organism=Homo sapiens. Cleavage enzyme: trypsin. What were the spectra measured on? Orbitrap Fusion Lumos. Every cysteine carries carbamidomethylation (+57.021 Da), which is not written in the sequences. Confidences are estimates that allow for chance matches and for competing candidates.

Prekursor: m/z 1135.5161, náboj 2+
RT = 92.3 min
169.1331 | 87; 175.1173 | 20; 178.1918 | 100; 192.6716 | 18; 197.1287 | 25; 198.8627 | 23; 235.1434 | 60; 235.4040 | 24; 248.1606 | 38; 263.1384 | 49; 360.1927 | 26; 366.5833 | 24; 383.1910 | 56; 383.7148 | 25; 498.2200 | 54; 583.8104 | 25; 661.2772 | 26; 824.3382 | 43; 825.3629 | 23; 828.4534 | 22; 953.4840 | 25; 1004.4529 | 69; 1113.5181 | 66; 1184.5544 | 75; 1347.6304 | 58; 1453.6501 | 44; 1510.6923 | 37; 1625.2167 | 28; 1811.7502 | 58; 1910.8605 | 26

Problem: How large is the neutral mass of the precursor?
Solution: With 1.00728 as the proton mass, (m/z − 1.00728) × 2 = 2269.018 Da.

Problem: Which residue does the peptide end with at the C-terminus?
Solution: Lysine (K).

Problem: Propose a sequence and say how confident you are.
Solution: VYPVGEDYYACTETNFITK [near certain, 99%]

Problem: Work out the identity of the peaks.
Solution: 169.1331: internal PV-CO, 197.1287: internal PV, 235.1434: a2, 248.1606: y2, 263.1384: b2, 360.1927: b3, 383.1910: internal PVGE, 498.2200: internal PVGED, 953.4840: y8, 1004.4529: y17(2+), 1113.5181: y9, 1184.5544: y10, 1347.6304: y11, 1510.6923: y12, 1811.7502: y15, 1910.8605: y16

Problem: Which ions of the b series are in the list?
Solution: b2 and b3.

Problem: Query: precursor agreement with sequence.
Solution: The deviation from the calculated m/z of 1135.5197 is -3.2 ppm.

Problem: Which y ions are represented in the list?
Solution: y2, y8, y9, y10, y11, y12, y15, y16 and y17.

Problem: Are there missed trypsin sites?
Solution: Missed cleavages: none.